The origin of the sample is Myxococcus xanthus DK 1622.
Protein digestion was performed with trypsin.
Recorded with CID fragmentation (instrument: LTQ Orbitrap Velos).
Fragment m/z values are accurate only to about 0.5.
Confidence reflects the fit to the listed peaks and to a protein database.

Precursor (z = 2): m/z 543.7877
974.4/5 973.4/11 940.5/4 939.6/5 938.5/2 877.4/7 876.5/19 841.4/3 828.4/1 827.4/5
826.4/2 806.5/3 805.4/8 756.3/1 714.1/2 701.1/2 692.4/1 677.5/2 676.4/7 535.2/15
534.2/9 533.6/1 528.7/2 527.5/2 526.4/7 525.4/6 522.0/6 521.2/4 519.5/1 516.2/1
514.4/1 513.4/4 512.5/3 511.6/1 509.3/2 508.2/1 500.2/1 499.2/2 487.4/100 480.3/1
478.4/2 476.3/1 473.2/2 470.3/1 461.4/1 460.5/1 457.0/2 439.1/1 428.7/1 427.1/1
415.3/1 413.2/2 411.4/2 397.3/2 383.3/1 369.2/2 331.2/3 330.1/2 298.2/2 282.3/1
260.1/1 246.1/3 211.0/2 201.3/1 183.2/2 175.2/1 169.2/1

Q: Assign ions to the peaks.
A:
ion	m/z
y9++	487.4
y8	876.5
y9	973.4
y7	805.4
y6	676.4
y8 isotope	877.4
b8	827.4
y9 isotope	974.4
y3	331.2
y7 isotope	806.5
b2	211.0
y6 isotope	677.5
b8 isotope	828.4

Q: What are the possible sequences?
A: IPAEESEAIK, probability 0.99

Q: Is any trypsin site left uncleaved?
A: It has none.